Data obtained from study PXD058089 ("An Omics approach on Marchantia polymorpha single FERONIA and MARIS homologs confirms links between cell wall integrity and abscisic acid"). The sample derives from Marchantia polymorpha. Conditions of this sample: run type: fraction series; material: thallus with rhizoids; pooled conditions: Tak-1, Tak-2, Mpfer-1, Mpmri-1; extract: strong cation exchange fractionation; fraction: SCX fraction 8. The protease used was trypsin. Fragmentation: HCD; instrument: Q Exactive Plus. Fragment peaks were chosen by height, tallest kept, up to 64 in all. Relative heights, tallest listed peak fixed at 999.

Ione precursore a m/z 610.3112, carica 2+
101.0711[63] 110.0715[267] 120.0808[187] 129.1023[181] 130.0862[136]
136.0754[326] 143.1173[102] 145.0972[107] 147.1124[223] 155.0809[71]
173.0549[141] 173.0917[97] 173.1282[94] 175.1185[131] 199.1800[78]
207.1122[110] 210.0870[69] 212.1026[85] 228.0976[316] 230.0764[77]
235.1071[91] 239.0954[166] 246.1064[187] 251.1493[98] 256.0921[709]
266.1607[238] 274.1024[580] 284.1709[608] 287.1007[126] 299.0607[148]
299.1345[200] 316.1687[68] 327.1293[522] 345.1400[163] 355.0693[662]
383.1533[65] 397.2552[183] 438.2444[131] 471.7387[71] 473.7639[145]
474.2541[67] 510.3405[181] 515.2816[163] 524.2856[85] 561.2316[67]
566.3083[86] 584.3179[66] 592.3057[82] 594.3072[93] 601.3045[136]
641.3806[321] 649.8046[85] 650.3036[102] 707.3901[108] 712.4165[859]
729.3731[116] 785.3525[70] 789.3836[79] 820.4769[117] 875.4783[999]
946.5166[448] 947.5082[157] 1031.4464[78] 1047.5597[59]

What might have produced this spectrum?
DGTAYAMLLHK (99%)

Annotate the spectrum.
y7 (875.4783) | y6 (712.4165) | b3-H2O (256.0921) | y2 (284.1709) | b3 (274.1024) | b4-H2O (327.1293) | y8 (946.5166) | Imm-Y (136.0754) | y5 (641.3806) | Imm-H (110.0715) | y2-H2O (266.1607) | y1 (147.1124) | a3 (246.1064) | y3 (397.2552) | y1-H2O (129.1023) | y4 (510.3405) | b4 (345.1400) | y9-H2O(2+) (515.2816) | y8(2+) (473.7639) | b2 (173.0549) | p-H2O(2+) (601.3045) | y1-NH3 (130.0862) | y7(2+) (438.2444) | internal AY-CO (207.1122) | internal TA-CO (145.0972) | internal LH (251.1493) | internal TA (173.0917) | internal AY (235.1071) | y9(2+) (524.2856) | internal TA-H2O (155.0809) | internal AML (316.1687) | b6-H2O (561.2316) | y9 (1047.5597)